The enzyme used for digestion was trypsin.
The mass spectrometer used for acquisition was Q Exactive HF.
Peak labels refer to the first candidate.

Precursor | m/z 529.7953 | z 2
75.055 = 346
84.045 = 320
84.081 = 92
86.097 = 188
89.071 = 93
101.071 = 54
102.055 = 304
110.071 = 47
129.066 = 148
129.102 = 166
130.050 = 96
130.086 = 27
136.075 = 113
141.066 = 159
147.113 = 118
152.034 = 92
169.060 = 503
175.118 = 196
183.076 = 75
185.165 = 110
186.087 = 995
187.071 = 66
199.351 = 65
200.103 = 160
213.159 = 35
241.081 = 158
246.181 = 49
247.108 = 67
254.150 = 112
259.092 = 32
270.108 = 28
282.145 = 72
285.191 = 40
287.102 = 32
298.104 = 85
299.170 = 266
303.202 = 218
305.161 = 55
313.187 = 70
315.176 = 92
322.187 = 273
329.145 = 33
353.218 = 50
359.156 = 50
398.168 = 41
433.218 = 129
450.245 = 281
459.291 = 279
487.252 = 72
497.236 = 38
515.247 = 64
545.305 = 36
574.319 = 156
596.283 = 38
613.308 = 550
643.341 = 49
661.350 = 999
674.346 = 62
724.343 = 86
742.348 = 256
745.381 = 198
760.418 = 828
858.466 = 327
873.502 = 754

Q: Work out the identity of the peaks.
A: 84.045: imm(Q-NH3), 84.081: imm(K-NH3), 86.097: imm(L/I), 101.071: imm(Q), 129.102: y1-H2O, 130.086: y1-NH3, 147.113: y1, 169.060: b2-NH3, 185.165: internal-LV-CO, 186.087: b2, 213.159: internal-LV, 246.181: y2, 282.145: b3-NH3, 285.191: y3-H2O, 299.170: b3, 303.202: y3, 313.187: internal-GVGV, 329.145: internal-DGVG, 359.156: internal-VSDG, 459.291: y5, 574.319: y6, 643.341: y7-H2O, 661.350: y7, 760.418: y8, 873.502: y9

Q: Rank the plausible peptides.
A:
* GQLVSDGVGVK 0.99